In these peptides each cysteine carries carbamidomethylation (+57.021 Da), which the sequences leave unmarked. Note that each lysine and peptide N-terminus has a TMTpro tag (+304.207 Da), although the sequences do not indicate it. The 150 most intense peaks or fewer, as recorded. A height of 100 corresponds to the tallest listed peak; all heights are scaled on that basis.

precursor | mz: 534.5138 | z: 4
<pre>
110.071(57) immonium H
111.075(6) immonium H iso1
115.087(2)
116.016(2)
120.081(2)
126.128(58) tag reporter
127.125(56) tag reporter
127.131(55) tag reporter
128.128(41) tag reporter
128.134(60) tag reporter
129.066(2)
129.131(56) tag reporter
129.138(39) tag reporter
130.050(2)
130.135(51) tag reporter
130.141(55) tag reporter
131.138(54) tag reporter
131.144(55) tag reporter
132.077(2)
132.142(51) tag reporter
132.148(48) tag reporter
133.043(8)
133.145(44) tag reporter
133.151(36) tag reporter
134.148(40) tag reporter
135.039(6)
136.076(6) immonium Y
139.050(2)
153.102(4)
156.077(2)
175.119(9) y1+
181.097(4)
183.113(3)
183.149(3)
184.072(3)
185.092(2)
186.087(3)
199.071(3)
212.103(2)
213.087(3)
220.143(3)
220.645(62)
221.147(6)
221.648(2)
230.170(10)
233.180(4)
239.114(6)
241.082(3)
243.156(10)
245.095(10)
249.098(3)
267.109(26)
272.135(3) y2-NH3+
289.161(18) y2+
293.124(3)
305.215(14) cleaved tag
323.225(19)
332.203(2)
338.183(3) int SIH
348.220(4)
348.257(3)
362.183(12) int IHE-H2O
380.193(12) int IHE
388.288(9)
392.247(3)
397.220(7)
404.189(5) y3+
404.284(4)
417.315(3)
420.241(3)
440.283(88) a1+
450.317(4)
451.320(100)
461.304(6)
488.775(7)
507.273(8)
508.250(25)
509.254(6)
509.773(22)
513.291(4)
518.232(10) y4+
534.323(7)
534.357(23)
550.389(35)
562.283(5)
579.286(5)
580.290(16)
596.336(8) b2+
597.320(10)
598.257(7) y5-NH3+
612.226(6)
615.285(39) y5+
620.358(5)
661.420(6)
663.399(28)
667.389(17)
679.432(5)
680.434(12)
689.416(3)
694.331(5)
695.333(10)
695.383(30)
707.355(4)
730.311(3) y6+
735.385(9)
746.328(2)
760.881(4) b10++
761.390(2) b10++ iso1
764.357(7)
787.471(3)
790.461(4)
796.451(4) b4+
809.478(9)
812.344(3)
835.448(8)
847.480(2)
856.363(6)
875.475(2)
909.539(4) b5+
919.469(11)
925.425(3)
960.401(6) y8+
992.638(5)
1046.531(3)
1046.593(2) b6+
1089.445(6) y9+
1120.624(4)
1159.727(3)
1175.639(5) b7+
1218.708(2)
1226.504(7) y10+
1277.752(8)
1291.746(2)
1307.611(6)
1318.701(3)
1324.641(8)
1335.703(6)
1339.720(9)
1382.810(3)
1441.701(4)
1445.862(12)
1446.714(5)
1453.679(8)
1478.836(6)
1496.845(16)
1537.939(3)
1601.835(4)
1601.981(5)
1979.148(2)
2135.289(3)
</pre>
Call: YQLSIHETEDPNDNR (secure, 99%)
PTMs: only the fixed ones; Matched intensity: 57%; Backbone bonds with an ion: 11 of 14; Protein: Sodium/potassium-transporting ATPase subunit alpha-3 (Atp1a3, P06687); Species: Rattus norvegicus; Neutral mass: 2134.026 Da

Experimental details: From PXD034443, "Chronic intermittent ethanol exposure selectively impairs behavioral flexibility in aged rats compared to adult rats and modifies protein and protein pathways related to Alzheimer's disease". Species of origin: Rattus norvegicus. enzyme=trypsin. Data acquired on Q Exactive HF.